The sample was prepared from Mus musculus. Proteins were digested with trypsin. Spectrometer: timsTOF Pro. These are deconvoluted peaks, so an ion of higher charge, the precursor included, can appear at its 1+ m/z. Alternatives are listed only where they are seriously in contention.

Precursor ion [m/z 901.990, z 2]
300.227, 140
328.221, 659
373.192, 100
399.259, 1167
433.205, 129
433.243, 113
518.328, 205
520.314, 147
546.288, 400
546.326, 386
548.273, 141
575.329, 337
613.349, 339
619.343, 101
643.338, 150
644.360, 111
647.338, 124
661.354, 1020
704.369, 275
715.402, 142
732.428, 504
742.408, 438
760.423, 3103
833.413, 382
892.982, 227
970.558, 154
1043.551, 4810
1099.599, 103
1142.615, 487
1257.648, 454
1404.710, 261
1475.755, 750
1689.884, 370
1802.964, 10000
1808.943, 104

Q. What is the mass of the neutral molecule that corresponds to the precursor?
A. 1801.965 Da, which is the difference m/z − 1.00728 multiplied by 2.

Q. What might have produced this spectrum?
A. LK[+86.0368]AFDVPIEEGPVFR
Match probability: 90%

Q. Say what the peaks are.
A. 300.227 -> a2+; 328.221 -> b2+; 399.259 -> b3+; 433.205 -> int. AFDV; 433.243 -> int. K[+86.0368]AF; 546.326 -> b4+; 548.273 -> int. K[+86.0368]AFD; 575.329 -> y5+; 643.338 -> b11++; 661.354 -> b5+; 704.369 -> y6+; 732.428 -> a6+; 742.408 -> b6-H2O+; 760.423 -> b6+; 833.413 -> y7+; 892.982 -> prec-H2O++; 970.558 -> b8+; 1043.551 -> y9+; 1099.599 -> b9+; 1142.615 -> y10+; 1257.648 -> y11+; 1404.710 -> y12+; 1475.755 -> y13+; 1689.884 -> y14+; 1802.964 -> prec+

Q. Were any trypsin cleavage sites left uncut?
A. Zero missed sites.

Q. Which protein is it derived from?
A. Glyoxalase domain-containing protein 5 (Glod5, Q9D8I3), residues 106 to 120.

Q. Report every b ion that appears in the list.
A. b2, b3, b4, b5, b6, b8, b9 and b11.

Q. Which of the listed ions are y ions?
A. y5, y6, y7, y9, y10, y11, y12, y13 and y14.